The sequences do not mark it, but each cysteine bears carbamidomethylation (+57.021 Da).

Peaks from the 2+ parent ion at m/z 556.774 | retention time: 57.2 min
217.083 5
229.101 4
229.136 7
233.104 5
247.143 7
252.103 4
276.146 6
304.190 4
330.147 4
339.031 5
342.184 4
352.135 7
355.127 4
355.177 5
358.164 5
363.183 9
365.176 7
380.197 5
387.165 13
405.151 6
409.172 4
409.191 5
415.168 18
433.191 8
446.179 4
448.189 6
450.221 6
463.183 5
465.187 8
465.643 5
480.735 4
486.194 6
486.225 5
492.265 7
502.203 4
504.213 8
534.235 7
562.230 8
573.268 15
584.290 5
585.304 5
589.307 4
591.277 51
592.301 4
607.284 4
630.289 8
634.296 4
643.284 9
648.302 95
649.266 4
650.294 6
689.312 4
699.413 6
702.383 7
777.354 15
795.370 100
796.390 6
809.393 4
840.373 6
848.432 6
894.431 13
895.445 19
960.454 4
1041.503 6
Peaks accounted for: 229.101 (int(PM)), 247.143 (int(FV)), 363.183 (y3), 433.191 (int(FGPM)), 573.268 (y5-18), 591.277 (y5), 630.289 (y6-18), 648.302 (y6), 777.354 (y7-18), 795.370 (y7), 894.431 (y8), 1041.503 (y9)
Interpretation: AFVFGPMESK (prob. 0.99)
Mods: none; Calculated mass: 1111.5372 Da; Protein: Vitellogenin 3, phosvitinless (vtg3, A0A8D0AVN1); Observed mass: 1111.533 Da

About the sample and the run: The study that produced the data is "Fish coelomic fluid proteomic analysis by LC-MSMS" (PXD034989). Digested with trypsin. Data acquired on timsTOF Pro.